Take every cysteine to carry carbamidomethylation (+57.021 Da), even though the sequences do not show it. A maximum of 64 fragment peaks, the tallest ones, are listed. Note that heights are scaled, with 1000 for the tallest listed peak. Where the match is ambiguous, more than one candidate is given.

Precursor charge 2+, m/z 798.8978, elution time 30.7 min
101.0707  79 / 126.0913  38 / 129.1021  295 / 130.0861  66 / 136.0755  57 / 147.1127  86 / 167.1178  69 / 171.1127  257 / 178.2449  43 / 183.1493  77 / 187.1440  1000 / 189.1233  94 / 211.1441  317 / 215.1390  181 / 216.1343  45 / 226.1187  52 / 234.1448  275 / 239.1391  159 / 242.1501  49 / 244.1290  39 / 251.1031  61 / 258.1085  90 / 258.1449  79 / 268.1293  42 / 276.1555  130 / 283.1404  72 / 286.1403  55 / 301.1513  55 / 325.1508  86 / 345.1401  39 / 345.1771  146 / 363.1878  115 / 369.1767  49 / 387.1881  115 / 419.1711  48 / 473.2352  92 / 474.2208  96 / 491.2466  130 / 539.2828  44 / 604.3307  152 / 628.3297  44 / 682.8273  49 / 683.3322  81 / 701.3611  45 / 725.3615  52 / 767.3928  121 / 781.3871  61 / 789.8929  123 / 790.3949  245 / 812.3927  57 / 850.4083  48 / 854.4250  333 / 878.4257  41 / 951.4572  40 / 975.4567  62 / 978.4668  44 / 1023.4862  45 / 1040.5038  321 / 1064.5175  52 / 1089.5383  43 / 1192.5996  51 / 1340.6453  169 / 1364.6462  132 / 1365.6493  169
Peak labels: 147.1127 [y1] | 234.1448 [y2] | 363.1878 [y3] | 491.2466 [y4] | 604.3307 [y5] | 767.3928 [y6] | 854.4250 [y7] | 1040.5038 [y8] | 1340.6453 [y11] | 129.1021 [y1-H2O] | 130.0861 [y1-NH3] | 216.1343 [y2-H2O] | 345.1771 [y3-H2O] | 473.2352 [y4-H2O] | 474.2208 [y4-NH3] | 1023.4862 [y8-NH3] | 239.1391 [b2-H2O] | 539.2828 [b5-H2O] | 725.3615 [b6-H2O] | 812.3927 [b7-H2O] | 975.4567 [b8-H2O] | 789.8929 [p-H2O²⁺] | 171.1127 [internal IG] | 242.1501 [internal LQ] | 244.1290 [internal DK] | 251.1031 [internal SY] | 258.1085 [internal QE] | 286.1403 [internal IGD] | 301.1513 [internal GDK] | 345.1401 [internal QES] | 101.0707 [imm(Q)] | 136.0755 [imm(Y)]
Shortlist:
1. (ac)-TIGDKWSYLQESK, moderate
2. TIGDK(ac)WSYLQESK, very low
The site of the modification is ambiguous.

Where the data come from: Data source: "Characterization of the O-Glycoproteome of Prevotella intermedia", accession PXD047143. Taxon: Prevotella intermedia ATCC 25611 = DSM 20706. Sample conditions: strain: ATCC 25611. Proteins were digested with trypsin. Mass spectrometer: Orbitrap Fusion Lumos.